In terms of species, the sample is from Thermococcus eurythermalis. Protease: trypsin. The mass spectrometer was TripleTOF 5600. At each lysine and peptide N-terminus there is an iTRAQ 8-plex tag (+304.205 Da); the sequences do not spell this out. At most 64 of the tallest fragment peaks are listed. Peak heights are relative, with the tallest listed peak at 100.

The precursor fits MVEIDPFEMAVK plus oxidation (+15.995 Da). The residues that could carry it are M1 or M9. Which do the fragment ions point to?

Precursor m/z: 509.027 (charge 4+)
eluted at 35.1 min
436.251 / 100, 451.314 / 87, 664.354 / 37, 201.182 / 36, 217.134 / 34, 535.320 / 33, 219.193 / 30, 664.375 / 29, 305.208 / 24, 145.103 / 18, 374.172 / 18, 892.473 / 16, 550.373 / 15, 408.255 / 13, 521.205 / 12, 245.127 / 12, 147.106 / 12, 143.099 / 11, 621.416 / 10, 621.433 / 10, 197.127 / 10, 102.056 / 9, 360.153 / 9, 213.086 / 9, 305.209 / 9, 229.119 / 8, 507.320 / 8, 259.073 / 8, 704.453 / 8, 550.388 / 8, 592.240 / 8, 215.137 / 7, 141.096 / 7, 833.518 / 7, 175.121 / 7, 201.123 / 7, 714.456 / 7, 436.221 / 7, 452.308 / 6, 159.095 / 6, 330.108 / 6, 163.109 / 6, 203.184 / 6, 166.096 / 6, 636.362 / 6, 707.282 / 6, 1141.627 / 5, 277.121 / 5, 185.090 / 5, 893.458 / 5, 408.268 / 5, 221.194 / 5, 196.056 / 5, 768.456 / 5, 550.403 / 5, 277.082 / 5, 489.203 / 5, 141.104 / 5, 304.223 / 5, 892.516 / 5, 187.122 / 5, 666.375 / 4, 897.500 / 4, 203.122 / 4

Site assignment: M9 (MVEIDPFEM(+15.99)AVK). Supporting ion data: b1 at 436.251, b2 at 535.320 and b3 at 664.354. Fit: M9, not M1.

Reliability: 99%
Annotation: 436.251 -> b1 | 451.314 -> y1 | 664.354 -> b3 | 535.320 -> b2 | 374.172 -> int. PFE | 892.473 -> b5 | 408.255 -> a1 | 521.205 -> int. PFEM(+15.99) | 621.416 -> y3 | 102.056 -> imm E | 360.153 -> int. DPF | 305.209 -> tag ion | 507.320 -> a2 | 704.453 -> y4-CH4SO | 550.388 -> y2 | 592.240 -> int. PFEM(+15.99)A | 636.362 -> a3 | 1141.627 -> y7 | 768.456 -> y4 | 897.500 -> y5